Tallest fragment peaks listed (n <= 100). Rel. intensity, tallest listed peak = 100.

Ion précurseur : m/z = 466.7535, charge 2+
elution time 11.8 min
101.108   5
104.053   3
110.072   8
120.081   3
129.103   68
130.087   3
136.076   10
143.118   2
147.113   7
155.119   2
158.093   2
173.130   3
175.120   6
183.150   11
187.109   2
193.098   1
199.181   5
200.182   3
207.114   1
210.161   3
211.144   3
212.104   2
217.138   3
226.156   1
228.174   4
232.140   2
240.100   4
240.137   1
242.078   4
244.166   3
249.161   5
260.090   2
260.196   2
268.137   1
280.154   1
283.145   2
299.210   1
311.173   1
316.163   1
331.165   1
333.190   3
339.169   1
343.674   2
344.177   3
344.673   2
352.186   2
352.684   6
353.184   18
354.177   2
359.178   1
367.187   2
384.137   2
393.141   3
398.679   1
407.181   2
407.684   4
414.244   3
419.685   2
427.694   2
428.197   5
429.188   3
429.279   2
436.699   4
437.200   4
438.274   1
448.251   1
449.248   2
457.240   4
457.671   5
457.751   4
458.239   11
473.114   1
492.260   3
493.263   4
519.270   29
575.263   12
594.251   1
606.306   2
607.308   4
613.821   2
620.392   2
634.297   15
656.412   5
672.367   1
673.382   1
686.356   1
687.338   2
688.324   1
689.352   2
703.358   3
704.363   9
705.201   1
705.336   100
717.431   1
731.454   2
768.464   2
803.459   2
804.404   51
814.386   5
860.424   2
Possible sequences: {"KVADWTGR": "confident, 99%"}
Modifications: none | Chemical formula: C41H65N13O12 | Theoretical neutral mass: 931.4876 Da | Mass error: +5.2 ppm | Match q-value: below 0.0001 | Taxon: Nitratidesulfovibrio vulgaris | Precursor neutral mass: 931.492 Da
What each peak is:
101.108,a1
158.093,y1-NH3
175.120,y1
210.161,b2-H2O
211.144,b2-NH3
228.174,b2
232.140,y2
299.210,b3
316.163,y3-NH3
333.190,y3
457.751,p-H2O 2+
458.239,p-NH3 2+
519.270,y4
634.297,y5
705.336,y6
804.404,y7

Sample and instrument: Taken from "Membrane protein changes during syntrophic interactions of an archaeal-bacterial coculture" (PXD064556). Species in the dataset: Nitratidesulfovibrio vulgaris str. Hildenborough and Methanococcus maripaludis S2. Sample conditions: material: whole cells; medium: CCMA medium, anaerobic, 37 °C; time: stationary phase. For digestion, trypsin was used. The instrument in this experiment was Orbitrap Exploris 480; ions were fragmented by HCD.